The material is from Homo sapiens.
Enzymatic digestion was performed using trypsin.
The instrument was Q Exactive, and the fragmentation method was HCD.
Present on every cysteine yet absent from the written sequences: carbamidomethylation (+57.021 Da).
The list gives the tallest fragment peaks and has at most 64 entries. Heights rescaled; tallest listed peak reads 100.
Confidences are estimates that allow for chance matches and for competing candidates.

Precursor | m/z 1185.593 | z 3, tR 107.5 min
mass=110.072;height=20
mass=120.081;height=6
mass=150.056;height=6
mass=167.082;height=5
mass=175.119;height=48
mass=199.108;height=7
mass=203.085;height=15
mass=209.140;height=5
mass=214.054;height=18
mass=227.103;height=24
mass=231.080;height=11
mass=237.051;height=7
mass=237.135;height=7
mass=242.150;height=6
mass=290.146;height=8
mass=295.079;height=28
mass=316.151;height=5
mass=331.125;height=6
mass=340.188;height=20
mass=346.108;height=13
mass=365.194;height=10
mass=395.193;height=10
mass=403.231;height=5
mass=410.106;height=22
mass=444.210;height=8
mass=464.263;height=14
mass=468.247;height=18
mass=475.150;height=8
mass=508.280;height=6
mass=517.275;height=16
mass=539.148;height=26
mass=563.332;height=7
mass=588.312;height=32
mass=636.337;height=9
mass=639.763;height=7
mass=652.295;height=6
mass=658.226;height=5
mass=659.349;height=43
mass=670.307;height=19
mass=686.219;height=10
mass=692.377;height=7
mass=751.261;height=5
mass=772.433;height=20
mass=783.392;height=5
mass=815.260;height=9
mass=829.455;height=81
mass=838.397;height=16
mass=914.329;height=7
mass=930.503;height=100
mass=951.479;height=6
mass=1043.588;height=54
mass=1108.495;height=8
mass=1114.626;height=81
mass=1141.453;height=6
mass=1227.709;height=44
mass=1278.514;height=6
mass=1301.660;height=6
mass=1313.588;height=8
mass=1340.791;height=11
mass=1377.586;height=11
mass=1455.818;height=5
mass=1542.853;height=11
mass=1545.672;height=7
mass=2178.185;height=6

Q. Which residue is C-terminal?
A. Arginine, i.e. R.

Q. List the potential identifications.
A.
1. M[+15.9949]M[+15.9949]DEFEVNIHVPAPELQSDIIAITGLAANLDR (confidence 0.99)

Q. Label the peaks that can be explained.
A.
175.12 y1
290.15 y2
403.23 y3
517.28 y4
588.31 y5
659.35 y6
772.43 y7
829.46 y8
930.50 y9
1043.59 y10
1114.63 y11
1227.71 y12
1340.79 y13
1455.82 y14
1542.85 y15
2178.19 y21
295.08 b2
410.11 b3
539.15 b4
686.22 b5
815.26 b6
914.33 b7
1141.45 b9
1278.51 b10
639.76 b10(2+)
1377.59 b11
1545.67 b13
231.08 b2-64
346.11 b3-64
475.15 b4-64
751.26 b6-64
1313.59 b11-64
658.23 a5
199.11 internal-PE-28
209.14 internal-HV-28
227.10 internal-PE
237.14 internal-HV
242.15 internal-LQ
316.15 internal-SDI
331.13 internal-QSD
340.19 internal-PEL
365.19 internal-NIH
395.19 internal-PAPE
444.21 internal-LQSD
464.26 internal-VNIH
468.25 internal-PELQ
508.28 internal-PAPEL
636.34 internal-PAPELQ
670.31 internal-PELQSD
110.07 imm(H)
120.08 imm(F)

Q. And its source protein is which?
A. Vigilin (HDLBP, Q00341), residues 998 to 1029.